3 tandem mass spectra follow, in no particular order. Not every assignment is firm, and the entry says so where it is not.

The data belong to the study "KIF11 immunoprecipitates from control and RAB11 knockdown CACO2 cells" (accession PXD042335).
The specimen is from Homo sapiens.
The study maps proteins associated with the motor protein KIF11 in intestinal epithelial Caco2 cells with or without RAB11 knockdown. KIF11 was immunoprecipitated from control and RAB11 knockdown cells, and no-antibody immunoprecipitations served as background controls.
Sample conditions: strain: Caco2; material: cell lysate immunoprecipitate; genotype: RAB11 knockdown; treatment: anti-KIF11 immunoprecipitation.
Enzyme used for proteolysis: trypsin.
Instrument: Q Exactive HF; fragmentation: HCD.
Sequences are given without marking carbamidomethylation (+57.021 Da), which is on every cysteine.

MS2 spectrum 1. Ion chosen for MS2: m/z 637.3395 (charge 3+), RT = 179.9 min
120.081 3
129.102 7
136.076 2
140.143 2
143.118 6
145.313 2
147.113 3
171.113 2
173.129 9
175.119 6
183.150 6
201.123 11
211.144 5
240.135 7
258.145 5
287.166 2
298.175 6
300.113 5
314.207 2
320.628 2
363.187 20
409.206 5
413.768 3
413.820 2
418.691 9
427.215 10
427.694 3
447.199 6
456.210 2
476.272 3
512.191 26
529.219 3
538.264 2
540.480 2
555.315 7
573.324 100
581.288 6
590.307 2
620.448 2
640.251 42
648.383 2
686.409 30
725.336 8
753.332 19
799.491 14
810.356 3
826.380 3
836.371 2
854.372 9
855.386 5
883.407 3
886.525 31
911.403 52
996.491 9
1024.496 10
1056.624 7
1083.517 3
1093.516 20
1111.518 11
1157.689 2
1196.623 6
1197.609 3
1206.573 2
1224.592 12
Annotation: no ion series assigned
Peptide: no peptide assigned
Precursor neutral mass: 1908.997 Da

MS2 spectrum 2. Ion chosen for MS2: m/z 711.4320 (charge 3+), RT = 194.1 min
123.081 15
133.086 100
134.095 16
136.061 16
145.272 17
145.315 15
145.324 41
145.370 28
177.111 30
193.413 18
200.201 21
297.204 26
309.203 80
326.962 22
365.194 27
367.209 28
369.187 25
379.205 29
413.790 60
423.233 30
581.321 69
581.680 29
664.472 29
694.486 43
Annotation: no ion series assigned
Peptide: not identified
Precursor neutral mass: 2131.274 Da

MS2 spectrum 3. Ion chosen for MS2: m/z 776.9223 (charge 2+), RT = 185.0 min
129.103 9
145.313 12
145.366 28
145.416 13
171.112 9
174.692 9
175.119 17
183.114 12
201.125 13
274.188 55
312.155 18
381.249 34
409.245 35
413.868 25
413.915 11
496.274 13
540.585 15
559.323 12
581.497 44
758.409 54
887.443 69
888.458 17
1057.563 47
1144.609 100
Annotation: no ion series assigned
Peptide: not identified
Precursor neutral mass: 1551.830 Da